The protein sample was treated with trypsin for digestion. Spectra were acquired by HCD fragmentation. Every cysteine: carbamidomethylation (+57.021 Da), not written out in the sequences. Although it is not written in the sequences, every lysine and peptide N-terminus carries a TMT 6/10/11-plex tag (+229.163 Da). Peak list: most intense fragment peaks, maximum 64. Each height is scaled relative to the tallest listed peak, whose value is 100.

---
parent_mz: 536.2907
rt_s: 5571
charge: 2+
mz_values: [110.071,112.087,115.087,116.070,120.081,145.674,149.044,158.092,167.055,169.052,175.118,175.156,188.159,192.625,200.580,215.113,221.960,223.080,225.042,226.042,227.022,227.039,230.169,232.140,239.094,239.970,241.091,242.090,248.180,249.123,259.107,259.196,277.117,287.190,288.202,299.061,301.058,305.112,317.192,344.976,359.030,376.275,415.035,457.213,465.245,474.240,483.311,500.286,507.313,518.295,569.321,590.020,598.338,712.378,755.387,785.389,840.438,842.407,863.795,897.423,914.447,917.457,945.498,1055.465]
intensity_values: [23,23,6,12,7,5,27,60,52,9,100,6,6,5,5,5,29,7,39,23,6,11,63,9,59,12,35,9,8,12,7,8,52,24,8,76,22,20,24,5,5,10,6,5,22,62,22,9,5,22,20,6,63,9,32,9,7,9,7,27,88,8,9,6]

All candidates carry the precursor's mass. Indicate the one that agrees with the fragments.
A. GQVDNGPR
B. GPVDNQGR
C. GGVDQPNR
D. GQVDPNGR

B fits best. b and y ion matches: 3 for A, 9 for B, 3 for C and 5 for D.

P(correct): 98%
Interpreted peaks:
* 112.087 = Imm-R-NH3
* 158.092 = y1-NH3
* 175.118 = y1
* 215.113 = y2-NH3
* 230.169 = cleaved tag
* 232.140 = y2
* 259.196 = a1
* 287.190 = b1
* 457.213 = y4-NH3
* 474.240 = y4
* 483.311 = b3
* 598.338 = b4
* 712.378 = b5
* 785.389 = y7
* 840.438 = b6